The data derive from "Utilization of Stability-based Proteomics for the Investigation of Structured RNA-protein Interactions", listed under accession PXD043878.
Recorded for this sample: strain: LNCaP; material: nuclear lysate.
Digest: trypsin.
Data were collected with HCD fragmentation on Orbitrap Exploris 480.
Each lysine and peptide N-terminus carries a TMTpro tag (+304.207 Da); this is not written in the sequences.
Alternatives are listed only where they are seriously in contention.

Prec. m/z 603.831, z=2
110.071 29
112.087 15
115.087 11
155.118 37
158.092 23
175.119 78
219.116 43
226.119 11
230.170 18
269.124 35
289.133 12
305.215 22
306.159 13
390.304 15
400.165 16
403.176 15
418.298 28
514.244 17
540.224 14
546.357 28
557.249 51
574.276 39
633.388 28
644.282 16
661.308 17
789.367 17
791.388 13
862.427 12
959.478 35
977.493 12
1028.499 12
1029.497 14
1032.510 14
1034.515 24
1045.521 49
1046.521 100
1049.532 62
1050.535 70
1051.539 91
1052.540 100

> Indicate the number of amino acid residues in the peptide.
Number of residues: 8.

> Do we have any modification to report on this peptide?
The answer is no.

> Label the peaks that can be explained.
* 112.09 = Imm-R-NH3
* 158.09 = y1-NH3+
* 175.12 = y1+
* 269.12 = internal PGN
* 289.13 = y2-NH3+
* 305.22 = tag ion
* 306.16 = y2+
* 390.30 = a1+
* 400.17 = internal PGNM
* 403.18 = y3-NH3+
* 418.30 = b1+
* 546.36 = b2+
* 557.25 = y5-NH3+
* 574.28 = y5+
* 633.39 = b3+
* 644.28 = y6-NH3+
* 661.31 = y6+
* 789.37 = y7+

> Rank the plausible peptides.
LQSPGNMR 99%